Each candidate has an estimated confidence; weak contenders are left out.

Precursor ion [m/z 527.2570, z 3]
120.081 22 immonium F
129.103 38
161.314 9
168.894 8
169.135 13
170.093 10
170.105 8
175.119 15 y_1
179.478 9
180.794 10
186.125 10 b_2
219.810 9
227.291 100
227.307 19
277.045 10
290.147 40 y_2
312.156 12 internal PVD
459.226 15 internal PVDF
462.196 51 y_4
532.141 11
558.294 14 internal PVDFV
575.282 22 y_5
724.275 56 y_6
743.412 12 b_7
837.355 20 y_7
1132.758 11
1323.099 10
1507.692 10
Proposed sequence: GKPVDFVLC[Methylthio]IGDDR
Probability: 0.99
Mods: methylthio (MMTS) blocking on C9
Molecular formula: C68H110N18O21S2
Theoretical neutral mass: 1578.7534 Da
Error: -2.7 ppm
Explained intensity: 50%
Bond coverage: 7 of 13
Protein match: Probable alpha,alpha-trehalose-phosphate synthase [UDP-forming] 7 (TPS7, Q9LMI0)
Residues: 767-780
Species: Arabidopsis thaliana
Observed mass: 1578.749 Da
Residues the ladder does not order: G1-K2, P3-V7, G11-D12

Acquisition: The material is from Arabidopsis thaliana. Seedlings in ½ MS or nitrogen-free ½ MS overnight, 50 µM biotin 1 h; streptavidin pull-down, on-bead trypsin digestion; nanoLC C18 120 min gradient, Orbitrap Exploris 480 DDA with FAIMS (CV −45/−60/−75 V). Recorded for this sample: strain: Col-0; material: seedlings, 7-day-old; extract: streptavidin pull-down of biotinylated proteins, on-bead trypsin digest. Proteolysis: trypsin. Spectra were acquired by HCD fragmentation; the instrument was Orbitrap Exploris 480.